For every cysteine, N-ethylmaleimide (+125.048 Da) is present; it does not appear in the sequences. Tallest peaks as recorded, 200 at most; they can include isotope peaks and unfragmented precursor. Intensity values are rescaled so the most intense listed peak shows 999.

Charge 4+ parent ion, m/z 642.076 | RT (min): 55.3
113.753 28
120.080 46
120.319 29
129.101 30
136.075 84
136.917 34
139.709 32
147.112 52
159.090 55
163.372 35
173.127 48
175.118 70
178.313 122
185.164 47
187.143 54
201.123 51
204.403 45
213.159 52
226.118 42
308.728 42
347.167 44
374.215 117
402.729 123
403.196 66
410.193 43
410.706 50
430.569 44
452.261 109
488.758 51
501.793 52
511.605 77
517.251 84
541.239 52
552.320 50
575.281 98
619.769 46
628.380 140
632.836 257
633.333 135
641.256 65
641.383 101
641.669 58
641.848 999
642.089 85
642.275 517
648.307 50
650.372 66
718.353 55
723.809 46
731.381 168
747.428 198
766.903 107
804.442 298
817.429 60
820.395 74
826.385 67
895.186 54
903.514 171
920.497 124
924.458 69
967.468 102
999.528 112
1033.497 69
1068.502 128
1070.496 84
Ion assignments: 175.118 y1 | 650.372 y5 | 747.428 y6 | 374.215 y6++ | 804.442 y7 | 402.729 y7++ | 903.514 y8 | 452.261 y8++ | 501.793 y9++ | 552.320 y10++ | 430.569 y11+++ | 731.381 y13++ | 766.903 y14++ | 511.605 y14+++ | 817.429 b8 | 1033.497 b10 | 517.251 b10++ | 173.127 int. TV-CO | 201.123 int. TV | 159.090 Imm-W
Ranked matches:
* VPPHTVGESEADGWTVVGPPHLQR | high
Molecular formula: C114H173N33O35
Calculated mass: 2564.2772 Da
Matched intensity: 31%
Bonds covered: 11 of 23
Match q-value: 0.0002
Neutral mass: 2564.275 Da

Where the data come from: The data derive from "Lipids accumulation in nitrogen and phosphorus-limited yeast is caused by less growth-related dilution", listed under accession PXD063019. Species listed for the study: Yarrowia lipolytica and Rhodotorula toruloides. Recorded for this sample: strain: IFO0880; material: cells; method: label-free data-dependent acquisition, Orbitrap Fusion Lumos. Protease: trypsin. The fragments were produced by HCD.